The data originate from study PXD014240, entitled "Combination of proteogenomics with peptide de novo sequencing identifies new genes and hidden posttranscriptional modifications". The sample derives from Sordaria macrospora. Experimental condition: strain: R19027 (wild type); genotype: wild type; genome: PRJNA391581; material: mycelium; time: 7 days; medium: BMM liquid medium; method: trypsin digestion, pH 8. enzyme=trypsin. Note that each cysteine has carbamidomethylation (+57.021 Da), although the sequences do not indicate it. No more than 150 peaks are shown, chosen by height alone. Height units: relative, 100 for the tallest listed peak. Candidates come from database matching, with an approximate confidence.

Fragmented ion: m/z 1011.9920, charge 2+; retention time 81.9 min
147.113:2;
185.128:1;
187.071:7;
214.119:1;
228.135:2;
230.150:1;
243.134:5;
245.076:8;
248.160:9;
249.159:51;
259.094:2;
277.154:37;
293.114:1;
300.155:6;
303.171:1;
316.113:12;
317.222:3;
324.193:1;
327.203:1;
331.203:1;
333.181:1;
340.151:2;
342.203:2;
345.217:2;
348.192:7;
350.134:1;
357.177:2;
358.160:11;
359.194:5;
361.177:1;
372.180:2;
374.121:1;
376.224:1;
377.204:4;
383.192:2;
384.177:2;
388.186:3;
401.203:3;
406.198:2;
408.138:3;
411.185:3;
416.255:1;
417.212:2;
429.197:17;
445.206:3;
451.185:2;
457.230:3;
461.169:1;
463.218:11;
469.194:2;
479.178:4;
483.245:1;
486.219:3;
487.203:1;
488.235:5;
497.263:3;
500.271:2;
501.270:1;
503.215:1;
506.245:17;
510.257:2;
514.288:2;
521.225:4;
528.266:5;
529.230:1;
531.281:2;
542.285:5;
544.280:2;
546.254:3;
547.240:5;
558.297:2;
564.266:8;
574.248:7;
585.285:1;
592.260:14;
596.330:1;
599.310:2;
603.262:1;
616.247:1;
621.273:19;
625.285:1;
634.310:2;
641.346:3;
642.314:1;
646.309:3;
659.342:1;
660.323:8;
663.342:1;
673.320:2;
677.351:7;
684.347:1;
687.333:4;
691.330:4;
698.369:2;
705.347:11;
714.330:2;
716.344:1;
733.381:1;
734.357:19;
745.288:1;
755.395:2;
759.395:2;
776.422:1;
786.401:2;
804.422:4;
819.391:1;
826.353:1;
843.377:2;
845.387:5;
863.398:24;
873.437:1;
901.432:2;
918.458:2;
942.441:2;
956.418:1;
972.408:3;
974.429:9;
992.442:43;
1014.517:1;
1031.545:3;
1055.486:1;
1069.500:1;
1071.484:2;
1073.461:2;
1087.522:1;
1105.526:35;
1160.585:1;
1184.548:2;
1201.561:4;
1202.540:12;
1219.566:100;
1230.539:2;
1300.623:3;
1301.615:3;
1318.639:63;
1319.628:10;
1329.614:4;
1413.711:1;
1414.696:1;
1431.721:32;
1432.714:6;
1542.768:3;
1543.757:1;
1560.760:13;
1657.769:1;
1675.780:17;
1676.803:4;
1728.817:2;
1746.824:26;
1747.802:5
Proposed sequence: YLADELVNLEELDEETK (secure, 99%)
Modifications: none
Molecular formula: C88H139N19O35
Bonds covered: 15 of 16
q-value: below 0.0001
Taxon: Sordaria macrospora
Precursor neutral mass: 2021.969 Da
What each peak is:
147.11	y1
185.13	internal-LA
187.07	internal-AD
214.12	internal-VN
228.14	internal-NL
230.15	y2-H2O
243.13	internal-EL
245.08	internal-DE
248.16	y2
249.16	a2
259.09	internal-EE
277.15	b2
300.16	internal-LAD
316.11	internal-ADE
324.19	internal-ELV-H2O
327.20	internal-LVN
340.15	internal-DEL-H2O
342.20	internal-ELV
348.19	b3
357.18	internal-NLE
358.16	internal-DEL
359.19	y3-H2O
374.12	internal-DEE
377.20	y3
429.20	internal-LADE
445.21	b4-H2O
457.23	internal-DELV
463.22	b4
486.22	internal-NLEE
487.20	internal-EELD
488.24	y4-H2O
506.25	y4
564.27	a5
574.25	b5-H2O
592.26	b5
603.26	y5-H2O
621.27	y5
677.35	a6
687.33	b6-H2O
705.35	b6
716.34	y6-H2O
734.36	y6
786.40	b7-H2O
845.39	y7-H2O
863.40	y7
901.43	b8-NH3
918.46	b8
974.43	y8-H2O
992.44	y8
1014.52	b9-NH3
1031.55	b9
1087.52	y9-H2O
1105.53	y9
1160.59	b10
1201.56	y10-H2O
1202.54	y10-NH3
1219.57	y10
1300.62	y11-H2O
1301.62	y11-NH3
1318.64	y11
1413.71	y12-H2O
1414.70	y12-NH3
1431.72	y12
1432.71	y12 isotope
1560.76	y13
1657.77	y14-H2O
1675.78	y14
1728.82	y15-H2O
1746.82	y15